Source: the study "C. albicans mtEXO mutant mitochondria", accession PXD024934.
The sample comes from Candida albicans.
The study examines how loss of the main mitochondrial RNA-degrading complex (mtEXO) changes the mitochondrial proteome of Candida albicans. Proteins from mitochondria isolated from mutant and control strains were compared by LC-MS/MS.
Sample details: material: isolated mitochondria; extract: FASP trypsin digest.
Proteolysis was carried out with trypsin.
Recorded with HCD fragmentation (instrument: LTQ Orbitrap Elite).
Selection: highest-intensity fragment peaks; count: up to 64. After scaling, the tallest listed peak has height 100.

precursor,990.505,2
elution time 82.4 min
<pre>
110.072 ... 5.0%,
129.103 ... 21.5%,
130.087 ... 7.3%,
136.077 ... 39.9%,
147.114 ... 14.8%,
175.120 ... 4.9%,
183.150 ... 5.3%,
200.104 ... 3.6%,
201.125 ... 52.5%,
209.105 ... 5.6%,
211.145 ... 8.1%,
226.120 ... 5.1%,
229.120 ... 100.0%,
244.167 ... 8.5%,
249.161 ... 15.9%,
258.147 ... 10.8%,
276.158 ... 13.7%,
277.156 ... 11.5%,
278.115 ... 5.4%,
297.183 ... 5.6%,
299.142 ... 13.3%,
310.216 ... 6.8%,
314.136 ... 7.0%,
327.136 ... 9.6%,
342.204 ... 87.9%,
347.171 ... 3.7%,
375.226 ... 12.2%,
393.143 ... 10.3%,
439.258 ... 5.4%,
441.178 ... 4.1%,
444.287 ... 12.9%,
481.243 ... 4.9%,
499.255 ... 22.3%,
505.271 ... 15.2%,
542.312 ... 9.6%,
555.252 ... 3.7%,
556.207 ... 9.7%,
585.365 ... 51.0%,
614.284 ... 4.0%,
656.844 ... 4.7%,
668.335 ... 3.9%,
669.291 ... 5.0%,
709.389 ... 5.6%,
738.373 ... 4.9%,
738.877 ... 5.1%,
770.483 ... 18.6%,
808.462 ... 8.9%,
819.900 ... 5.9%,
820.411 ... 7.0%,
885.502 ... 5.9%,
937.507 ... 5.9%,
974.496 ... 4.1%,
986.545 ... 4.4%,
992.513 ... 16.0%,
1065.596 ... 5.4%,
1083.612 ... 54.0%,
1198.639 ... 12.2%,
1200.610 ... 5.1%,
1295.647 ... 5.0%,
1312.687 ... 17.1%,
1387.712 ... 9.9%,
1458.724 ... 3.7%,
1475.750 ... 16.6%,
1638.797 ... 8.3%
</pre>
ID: DILYYNDPTDGKPLVEK
Match confidence: very high
Close rivals: none found
Modifications: none
Theoretical neutral mass: 1978.9888 Da
Explained intensity: 85%
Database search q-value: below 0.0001
Stretches of unproven order: D1-I2, G11-K12, P13-L14
Peaks accounted for: {"147.114": "y1", "276.158": "y2", "375.226": "y3", "585.365": "y5", "770.483": "y7", "885.502": "y8", "986.545": "y9", "1083.612": "y10", "542.312": "y10^2", "1198.639": "y11", "1312.687": "y12", "656.844": "y12^2", "1475.750": "y13", "738.373": "y13^2", "1638.797": "y14", "819.900": "y14^2", "229.120": "b2", "342.204": "b3", "505.271": "b4", "668.335": "b5", "129.103": "y1-H2O", "130.087": "y1-NH3", "258.147": "y2-H2O", "1065.596": "y10-H2O", "1295.647": "y12-NH3", "1458.724": "y13-NH3", "201.125": "a2", "183.150": "int PL-CO", "211.145": "int PL", "249.161": "int LY-CO", "277.156": "int LY", "278.115": "int YN", "299.142": "int YY-CO", "310.216": "int PLV", "314.136": "int DPT", "327.136": "int YY", "393.143": "int YND", "439.258": "int PLVE", "441.178": "int YYN", "499.255": "int PTDGK", "556.207": "int YYND", "136.077": "imm. Y", "738.877": "y13^2 13C"}